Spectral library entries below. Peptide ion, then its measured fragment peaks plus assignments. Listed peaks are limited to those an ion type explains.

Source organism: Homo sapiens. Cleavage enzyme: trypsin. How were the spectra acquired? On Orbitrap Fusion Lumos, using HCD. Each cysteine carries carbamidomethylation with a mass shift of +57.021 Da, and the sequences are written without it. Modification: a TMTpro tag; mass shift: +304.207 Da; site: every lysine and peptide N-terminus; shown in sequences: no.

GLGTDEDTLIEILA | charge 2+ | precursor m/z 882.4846
peak_mz:203.14 i:14.8 ann:y2
peak_mz:362.24 i:7.7 ann:b1
peak_mz:475.32 i:34.5 ann:b2
peak_mz:532.34 i:20.6 ann:b3
peak_mz:633.39 i:36.9 ann:b4
peak_mz:748.42 i:56.2 ann:b5
peak_mz:877.46 i:23.5 ann:b6
peak_mz:992.49 i:44.2 ann:b7
peak_mz:1075.52 i:80.1 ann:b8-H2O
peak_mz:1076.53 i:100.0 ann:b8-H2O iso1
peak_mz:1093.53 i:83.7 ann:b8
peak_mz:1094.54 i:93.1 ann:b8 iso1
peak_mz:1188.61 i:15.9 ann:b9-H2O
peak_mz:1189.61 i:21.6 ann:b9-H2O iso1
peak_mz:1206.61 i:59.5 ann:b9
peak_mz:1319.70 i:14.5 ann:b10
peak_mz:1320.70 i:17.3 ann:b10 iso1
Estimated probability: 0.99

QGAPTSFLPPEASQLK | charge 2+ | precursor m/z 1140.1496
peak_mz:305.21 i:8.6 ann:cleaved tag
peak_mz:433.27 i:21.7 ann:b1
peak_mz:451.32 i:23.9 ann:y1
peak_mz:490.29 i:16.0 ann:b2
peak_mz:533.34 i:16.5 ann:a3
peak_mz:561.33 i:56.2 ann:b3
peak_mz:564.40 i:12.7 ann:y2
peak_mz:587.34 i:4.9 ann:y8^2+
peak_mz:587.85 i:5.3 ann:y8^2+ iso1
peak_mz:692.46 i:7.3 ann:y3
peak_mz:759.43 i:7.8 ann:b5
peak_mz:779.49 i:11.3 ann:y4
peak_mz:846.46 i:10.2 ann:b6
peak_mz:850.53 i:9.9 ann:y5
peak_mz:965.54 i:9.0 ann:a7
peak_mz:975.52 i:6.6 ann:b7-H2O
peak_mz:976.52 i:6.8 ann:b7-H2O iso1
peak_mz:993.53 i:32.9 ann:b7
peak_mz:1076.63 i:12.7 ann:y7
peak_mz:1078.62 i:9.9 ann:a8
peak_mz:1106.62 i:47.7 ann:b8
peak_mz:1107.62 i:49.1 ann:b8 iso1
peak_mz:1173.68 i:95.6 ann:y8
peak_mz:1174.68 i:100.0 ann:y8 iso1
peak_mz:1286.76 i:7.0 ann:y9
peak_mz:1287.77 i:10.8 ann:y9 iso1
peak_mz:1718.96 i:5.3 ann:y13
Estimated probability: 0.99

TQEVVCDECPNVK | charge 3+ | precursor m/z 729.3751
peak_mz:184.11 i:7.0 ann:int PN-CO
peak_mz:212.10 i:24.8 ann:int PN
peak_mz:245.08 i:6.4 ann:int DE
peak_mz:260.11 i:5.2 ann:int VC
peak_mz:276.06 i:22.0 ann:int CD
peak_mz:305.21 i:7.9 ann:cleaved tag
peak_mz:311.17 i:7.6 ann:int PNV
peak_mz:372.13 i:5.1 ann:int CPN
peak_mz:372.73 i:7.3 ann:y4-NH3^2+
peak_mz:375.13 i:9.4 ann:int VCD
peak_mz:381.25 i:26.1 ann:y4^2+
peak_mz:387.10 i:5.5 ann:int CDE-H2O
peak_mz:405.11 i:26.1 ann:int CDE
peak_mz:406.26 i:9.4 ann:b1
peak_mz:451.32 i:80.2 ann:y1
peak_mz:452.75 i:5.1 ann:y5-NH3^2+
peak_mz:461.26 i:5.5 ann:y5^2+
peak_mz:504.18 i:4.7 ann:int VCDE
peak_mz:534.32 i:13.4 ann:b2
peak_mz:550.39 i:36.0 ann:y2
peak_mz:565.14 i:3.8 ann:int CDEC
peak_mz:635.37 i:4.1 ann:a3
peak_mz:647.41 i:7.0 ann:y3-NH3
peak_mz:663.36 i:72.2 ann:b3
peak_mz:664.43 i:26.2 ann:y3
peak_mz:734.44 i:12.2 ann:a4
peak_mz:744.46 i:7.6 ann:y4-NH3
peak_mz:761.48 i:100.0 ann:y4
peak_mz:762.43 i:84.8 ann:b4
peak_mz:833.50 i:6.3 ann:a5
peak_mz:861.50 i:87.2 ann:b5
peak_mz:921.51 i:9.6 ann:y5
peak_mz:993.54 i:4.3 ann:a6
peak_mz:1021.53 i:13.3 ann:b6
peak_mz:1136.56 i:24.1 ann:b7
peak_mz:1237.61 i:4.9 ann:a8
peak_mz:1265.60 i:26.9 ann:b8
peak_mz:1397.63 i:8.9 ann:a9
peak_mz:1425.63 i:10.2 ann:b9
Estimated probability: 0.99

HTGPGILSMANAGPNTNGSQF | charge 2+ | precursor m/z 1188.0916
peak_mz:212.10 i:32.4 ann:int GPG
peak_mz:276.13 i:22.7 ann:y2-H2O
peak_mz:277.12 i:15.6 ann:y2-NH3
peak_mz:305.21 i:16.7 ann:cleaved tag
peak_mz:313.15 i:19.2 ann:int PNT
peak_mz:414.28 i:23.0 ann:a1
peak_mz:427.19 i:14.8 ann:int PNTN
peak_mz:442.27 i:83.4 ann:b1
peak_mz:525.31 i:27.0 ann:b2-H2O
peak_mz:543.32 i:52.0 ann:b2
peak_mz:571.25 i:14.0 ann:int PNTNGS
peak_mz:600.34 i:36.3 ann:b3
peak_mz:635.35 i:30.5 ann:b10^2+
peak_mz:653.29 i:13.6 ann:y6
peak_mz:692.37 i:24.8 ann:b11^2+
peak_mz:727.89 i:16.9 ann:b12^2+
peak_mz:728.39 i:19.1 ann:b12^2+ iso1
peak_mz:754.42 i:41.1 ann:b5
peak_mz:839.51 i:34.7 ann:a6
peak_mz:864.38 i:28.4 ann:y8
peak_mz:867.50 i:98.3 ann:b6
peak_mz:904.38 i:18.6 ann:y9-NH3
peak_mz:921.41 i:22.4 ann:y9
peak_mz:980.58 i:61.7 ann:b7
peak_mz:1049.61 i:27.8 ann:b8-H2O
peak_mz:1050.61 i:30.5 ann:b8-H2O iso1
peak_mz:1067.62 i:25.5 ann:b8
peak_mz:1180.64 i:23.8 ann:b9-H2O
peak_mz:1198.65 i:28.6 ann:b9
peak_mz:1251.69 i:14.8 ann:b10-H2O
peak_mz:1269.69 i:34.8 ann:b10
peak_mz:1270.70 i:40.3 ann:b10 iso1
peak_mz:1383.74 i:61.9 ann:b11
peak_mz:1384.74 i:100.0 ann:b11 iso1
peak_mz:1436.77 i:13.5 ann:b12-H2O
peak_mz:1454.77 i:57.1 ann:b12
peak_mz:1455.78 i:66.2 ann:b12 iso1
peak_mz:1511.79 i:43.8 ann:b13
peak_mz:1512.80 i:54.5 ann:b13 iso1
Estimated probability: 0.99